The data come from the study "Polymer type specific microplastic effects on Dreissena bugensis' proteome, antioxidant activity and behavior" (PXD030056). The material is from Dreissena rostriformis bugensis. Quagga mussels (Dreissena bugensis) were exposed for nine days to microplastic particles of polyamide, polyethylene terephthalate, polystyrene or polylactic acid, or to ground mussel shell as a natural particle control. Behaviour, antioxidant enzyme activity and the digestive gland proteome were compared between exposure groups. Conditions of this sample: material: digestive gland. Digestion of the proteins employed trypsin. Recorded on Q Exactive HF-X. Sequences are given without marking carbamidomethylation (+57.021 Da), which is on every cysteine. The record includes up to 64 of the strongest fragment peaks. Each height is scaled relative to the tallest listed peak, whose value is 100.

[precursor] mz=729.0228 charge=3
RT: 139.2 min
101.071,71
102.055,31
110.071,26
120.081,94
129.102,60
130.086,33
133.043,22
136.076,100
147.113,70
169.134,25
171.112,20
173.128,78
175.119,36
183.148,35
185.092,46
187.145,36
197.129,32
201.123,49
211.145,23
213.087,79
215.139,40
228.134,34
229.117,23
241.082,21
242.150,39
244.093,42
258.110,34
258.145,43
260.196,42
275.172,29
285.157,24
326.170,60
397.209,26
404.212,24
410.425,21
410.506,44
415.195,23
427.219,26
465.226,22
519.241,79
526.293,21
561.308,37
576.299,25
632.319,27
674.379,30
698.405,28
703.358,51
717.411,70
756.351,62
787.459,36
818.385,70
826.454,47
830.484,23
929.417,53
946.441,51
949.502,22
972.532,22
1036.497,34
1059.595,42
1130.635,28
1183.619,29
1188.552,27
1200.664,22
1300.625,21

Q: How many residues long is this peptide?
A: The peptide is 19 residues long.

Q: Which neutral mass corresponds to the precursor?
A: The expression (m/z − 1.00728) × 3 evaluates to 2184.047 Da.

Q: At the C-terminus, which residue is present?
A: Lysine, written K.

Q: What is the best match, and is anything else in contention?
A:
1. VQGVENELQEIQDAIDEQK 0.99

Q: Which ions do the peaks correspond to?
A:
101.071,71 imm. Q
102.055,31 imm. E
110.071,26 unassigned
120.081,94 unassigned
129.102,60 y1-H2O
130.086,33 y1-NH3
133.043,22 unassigned
136.076,100 unassigned
147.113,70 y1
169.134,25 unassigned
171.112,20 unassigned
173.128,78 unassigned
175.119,36 unassigned
183.148,35 unassigned
185.092,46 unassigned
187.145,36 unassigned
197.129,32 unassigned
201.123,49 unassigned
211.145,23 unassigned
213.087,79 unassigned
215.139,40 unassigned
228.134,34 b2
229.117,23 unassigned
241.082,21 unassigned
242.150,39 unassigned
244.093,42 unassigned
258.110,34 unassigned
258.145,43 y2-NH3
260.196,42 unassigned
275.172,29 y2
285.157,24 b3
326.170,60 unassigned
397.209,26 unassigned
404.212,24 y3
410.425,21 unassigned
410.506,44 unassigned
415.195,23 unassigned
427.219,26 unassigned
465.226,22 unassigned
519.241,79 y4
526.293,21 unassigned
561.308,37 unassigned
576.299,25 unassigned
632.319,27 y5
674.379,30 unassigned
698.405,28 unassigned
703.358,51 y6
717.411,70 unassigned
756.351,62 b7
787.459,36 unassigned
818.385,70 y7
826.454,47 unassigned
830.484,23 unassigned
929.417,53 y8-NH3
946.441,51 y8
949.502,22 unassigned
972.532,22 unassigned
1036.497,34 unassigned
1059.595,42 unassigned
1130.635,28 unassigned
1183.619,29 unassigned
1188.552,27 y10
1200.664,22 unassigned
1300.625,21 unassigned

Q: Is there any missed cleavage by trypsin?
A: Zero.

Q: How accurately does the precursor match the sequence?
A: -3.7 ppm, based on a calculated m/z of 729.0255.

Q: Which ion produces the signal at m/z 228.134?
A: m/z 228.134 represents b2, namely the first 2 residues (VQ), charge 1+.